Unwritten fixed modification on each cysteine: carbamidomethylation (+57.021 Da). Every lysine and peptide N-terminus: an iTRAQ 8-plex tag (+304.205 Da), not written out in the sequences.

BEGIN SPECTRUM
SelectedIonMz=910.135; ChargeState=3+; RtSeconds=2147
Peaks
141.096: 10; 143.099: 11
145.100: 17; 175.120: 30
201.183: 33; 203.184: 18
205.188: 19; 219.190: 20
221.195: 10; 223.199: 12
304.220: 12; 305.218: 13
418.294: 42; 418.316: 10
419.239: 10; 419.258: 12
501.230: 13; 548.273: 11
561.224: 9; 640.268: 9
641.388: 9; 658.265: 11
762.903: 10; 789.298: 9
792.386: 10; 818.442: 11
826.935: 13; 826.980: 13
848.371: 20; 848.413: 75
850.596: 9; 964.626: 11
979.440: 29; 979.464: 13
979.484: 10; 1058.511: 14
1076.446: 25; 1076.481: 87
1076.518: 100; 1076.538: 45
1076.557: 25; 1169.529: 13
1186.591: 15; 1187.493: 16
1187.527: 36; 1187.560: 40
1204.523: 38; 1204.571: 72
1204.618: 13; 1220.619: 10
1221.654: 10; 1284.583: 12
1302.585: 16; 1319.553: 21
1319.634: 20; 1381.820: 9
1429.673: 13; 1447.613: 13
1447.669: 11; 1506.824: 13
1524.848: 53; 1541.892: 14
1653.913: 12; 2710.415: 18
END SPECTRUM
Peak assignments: y9 at 1076.518, y7 at 848.413, y10 at 1204.571, b8 at 1524.848, b1 at 418.294, y10-NH3 at 1187.527, y1 at 175.120, y8 at 979.440, y11-NH3 at 1302.585, y9-H2O at 1058.511, b8-H2O at 1506.824, internal-PMGGWE at 658.265, b9-NH3^2+ at 818.442, b3 at 964.626, y12 at 1447.669, y3 at 419.239, b6^2+ at 641.388, b2 at 850.596
Proposed sequence: LKNTSEQDQPMGGWEMIR
Chance of being right: 99%
Modifications: only the fixed ones; Calculated mass: 2727.3934 Da; Intensity explained: 41%; Bonds covered: 10 of 17; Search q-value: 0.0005; Taxon: Felis catus; Neutral mass: 2727.383 Da; Order not fixed by the main ion series: T4-E6, Q7-D8, G12-E15, M16-I17

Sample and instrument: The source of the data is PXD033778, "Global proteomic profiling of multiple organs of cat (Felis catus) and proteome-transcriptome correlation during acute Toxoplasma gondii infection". Origin (species): Felis catus. Recorded for this sample: time: 7 days post-infection. The peptides result from digestion with trypsin. Source instrument: TripleTOF 5600.